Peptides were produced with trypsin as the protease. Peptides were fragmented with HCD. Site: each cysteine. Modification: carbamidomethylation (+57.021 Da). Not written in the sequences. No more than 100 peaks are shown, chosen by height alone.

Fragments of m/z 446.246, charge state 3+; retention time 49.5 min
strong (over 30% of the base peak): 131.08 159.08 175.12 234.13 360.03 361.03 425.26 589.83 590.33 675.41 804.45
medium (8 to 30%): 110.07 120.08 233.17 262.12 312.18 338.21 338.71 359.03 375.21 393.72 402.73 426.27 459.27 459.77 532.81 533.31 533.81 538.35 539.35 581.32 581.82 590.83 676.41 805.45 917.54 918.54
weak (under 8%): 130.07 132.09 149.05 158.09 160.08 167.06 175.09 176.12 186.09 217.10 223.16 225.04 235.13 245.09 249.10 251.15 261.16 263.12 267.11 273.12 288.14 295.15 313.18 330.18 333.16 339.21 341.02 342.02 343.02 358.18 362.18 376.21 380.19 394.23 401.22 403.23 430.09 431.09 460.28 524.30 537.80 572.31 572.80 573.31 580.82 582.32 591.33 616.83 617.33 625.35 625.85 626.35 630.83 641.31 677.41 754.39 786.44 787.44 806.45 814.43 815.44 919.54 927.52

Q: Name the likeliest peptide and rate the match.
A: SANFLQ(+0.98)HLLHR - high

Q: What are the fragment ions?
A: 110.07 imm. H, 120.08 imm. F, 131.08 a2, 132.09 a2 isotope, 158.09 y1-NH3, 159.08 b2, 160.08 b2 isotope, 175.12 y1, 176.12 y1 isotope, 186.09 internal AN, 223.16 internal HL-CO, 233.17 internal FL-CO, 234.13 internal NF-CO, 235.13 internal NF-CO isotope, 251.15 internal HL, 261.16 internal FL, 262.12 internal NF, 263.12 internal NF isotope, 267.11 internal Q(+0.98)H, 273.12 b3, 295.15 y2-NH3, 312.18 y2, 313.18 y2 isotope, 333.16 internal ANF, 338.21 y5++, 338.71 y5++ isotope, 339.21 y5++ 2nd isotope, 375.21 internal NFL, 376.21 internal NFL isotope, 380.19 internal LQ(+0.98)H, 402.73 y6++, 403.23 y6++ isotope, 425.26 y3, 426.27 y3 isotope, 459.27 y7++, 459.77 y7++ isotope, 460.28 y7++ 2nd isotope, 532.81 y8++, 533.31 y8++ isotope, 533.81 y8++ 2nd isotope, 538.35 y4, 572.80 b10-H2O++, 573.31 b10-H2O++ isotope, 581.32 y9-NH3++, 581.82 y9-NH3++ isotope, 582.32 y9-NH3++ 2nd isotope, 589.83 y9++, 590.33 y9++ isotope, 590.83 y9++ 2nd isotope, 591.33 y9++ 3rd isotope, 616.83 y10-NH3++, 617.33 y10-NH3++ isotope, 625.35 y10++, 625.85 y10++ isotope, 626.35 y10++ 2nd isotope, 675.41 y5, 676.41 y5 isotope, 677.41 y5 2nd isotope, 804.45 y6, 805.45 y6 isotope, 806.45 y6 2nd isotope, 917.54 y7, 918.54 y7 isotope, 919.54 y7 2nd isotope

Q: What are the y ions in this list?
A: y1, y2, y3, y4, y5, y6, y7, y8, y9 and y10.